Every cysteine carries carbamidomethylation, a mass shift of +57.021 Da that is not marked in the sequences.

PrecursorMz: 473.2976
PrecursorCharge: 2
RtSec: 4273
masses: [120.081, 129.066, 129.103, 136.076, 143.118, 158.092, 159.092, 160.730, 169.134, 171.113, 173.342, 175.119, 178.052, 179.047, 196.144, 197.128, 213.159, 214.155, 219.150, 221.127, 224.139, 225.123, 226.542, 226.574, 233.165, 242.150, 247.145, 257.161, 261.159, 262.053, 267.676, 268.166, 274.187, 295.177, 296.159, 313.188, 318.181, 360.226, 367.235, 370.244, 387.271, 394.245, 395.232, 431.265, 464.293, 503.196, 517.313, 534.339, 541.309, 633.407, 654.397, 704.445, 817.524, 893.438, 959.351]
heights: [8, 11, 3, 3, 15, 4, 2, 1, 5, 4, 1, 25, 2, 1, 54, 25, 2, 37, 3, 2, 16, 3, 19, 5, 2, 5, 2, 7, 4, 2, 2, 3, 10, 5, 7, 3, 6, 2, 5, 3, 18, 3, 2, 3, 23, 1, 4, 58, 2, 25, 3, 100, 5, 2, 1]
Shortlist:
1. QIAVFLVR | high
PTMs: none; Monoisotopic mass: 944.5807 Da; Mass error: -0.1 ppm; Intensity explained: 74%; Protein: SLH domain-containing protein (CBS1_07150, A0AAE5XC89); Location: 61-68; Taxon: Fervidobacterium changbaicum; Observed mass: 944.581 Da; Stretches of unproven order: none
Peak labels: 120.081 imm. F | 143.118 internal AV-CO | 158.092 y1-NH3 | 171.113 internal AV | 175.119 y1 | 213.159 internal LV | 214.155 a2 | 219.150 internal VF-CO | 224.139 b2-H2O | 225.123 b2-NH3 | 233.165 internal FL-CO | 242.150 b2 | 247.145 internal VF | 257.161 y2-NH3 | 261.159 internal FL | 267.676 y4++ | 274.187 y2 | 295.177 b3-H2O | 296.159 b3-NH3 | 313.188 b3 | 318.181 internal AVF | 360.226 internal VFL | 370.244 y3-NH3 | 387.271 y3 | 394.245 b4-H2O | 395.232 b4-NH3 | 431.265 internal IAVF | 464.293 precursor-H2O++ | 517.313 y4-NH3 | 534.339 y4 | 541.309 b5-H2O | 633.407 y5 | 654.397 b6-H2O | 704.445 y6 | 817.524 y7

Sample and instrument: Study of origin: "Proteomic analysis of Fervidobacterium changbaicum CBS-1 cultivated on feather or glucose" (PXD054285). Organism of origin: Fervidobacterium changbaicum. The sample: strain: CBS-1; genome: CP026721. Proteins were digested with trypsin. The instrument used was Orbitrap Exploris 480.